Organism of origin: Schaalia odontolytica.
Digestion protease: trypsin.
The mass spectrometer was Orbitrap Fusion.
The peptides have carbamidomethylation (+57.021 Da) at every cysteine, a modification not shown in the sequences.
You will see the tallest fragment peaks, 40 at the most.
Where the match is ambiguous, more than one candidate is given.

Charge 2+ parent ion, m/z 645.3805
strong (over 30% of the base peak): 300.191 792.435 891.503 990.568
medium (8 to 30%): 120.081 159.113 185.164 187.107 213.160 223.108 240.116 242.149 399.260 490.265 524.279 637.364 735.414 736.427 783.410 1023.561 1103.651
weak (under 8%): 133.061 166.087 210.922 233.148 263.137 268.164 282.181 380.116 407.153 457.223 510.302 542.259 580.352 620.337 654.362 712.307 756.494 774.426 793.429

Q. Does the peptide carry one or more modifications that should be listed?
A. No, there is none to report.

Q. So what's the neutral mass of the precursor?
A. 1288.746 Da. Working: subtract the proton mass 1.00728 from the m/z, then multiply by 2.

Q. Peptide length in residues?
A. A total of 12 residues.

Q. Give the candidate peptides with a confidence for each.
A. SVIVVGPQLQLH
Estimated confidence: 99%

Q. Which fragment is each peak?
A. 510.302 = y4; 735.414 = y6; 792.435 = y7; 891.503 = y8; 990.568 = y9; 1103.651 = y10; 187.107 = b2; 300.191 = b3; 399.260 = b4; 282.181 = b3-H2O; 159.113 = a2; 185.164 = int(VI-CO); 213.160 = int(VI); 242.149 = int(QL)

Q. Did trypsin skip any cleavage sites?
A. None present.

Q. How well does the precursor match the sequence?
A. Expected m/z 645.3824; deviation -3.0 ppm.